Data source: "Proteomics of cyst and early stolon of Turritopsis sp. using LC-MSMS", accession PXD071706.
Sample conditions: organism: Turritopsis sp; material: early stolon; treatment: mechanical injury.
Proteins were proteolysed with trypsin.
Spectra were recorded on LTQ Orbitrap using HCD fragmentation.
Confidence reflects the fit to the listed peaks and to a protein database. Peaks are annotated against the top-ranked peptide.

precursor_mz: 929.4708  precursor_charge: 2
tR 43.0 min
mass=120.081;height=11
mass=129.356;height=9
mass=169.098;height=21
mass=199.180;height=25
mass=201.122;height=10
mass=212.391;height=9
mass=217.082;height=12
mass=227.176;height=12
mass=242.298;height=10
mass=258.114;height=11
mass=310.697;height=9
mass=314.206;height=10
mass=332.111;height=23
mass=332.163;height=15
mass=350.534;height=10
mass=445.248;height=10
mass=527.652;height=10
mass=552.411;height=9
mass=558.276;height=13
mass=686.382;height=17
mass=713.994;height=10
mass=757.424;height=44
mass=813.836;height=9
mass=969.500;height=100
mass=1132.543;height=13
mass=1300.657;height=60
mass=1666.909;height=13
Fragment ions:
686.382,y6
757.424,y7
969.500,y9
1132.543,y10
1300.657,y12
227.176,b2
314.206,b3
558.276,b5
199.180,a2
169.098,int PA
201.122,int LS
217.082,int SE
332.111,int SED
332.163,int PAY
Proposed peptide: LLSEDPAYPDAPTEAIR
Reliability: 0.90
Also possible: none found
Modifications: none
Theoretical neutral mass: 1856.9156 Da
Error: +6.2 ppm
Share of listed intensity explained: 74%
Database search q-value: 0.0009
Precursor neutral mass: 1856.927 Da
Order not shown by the fragments: E4-D5, P6-A7, P9-D10, P12-R17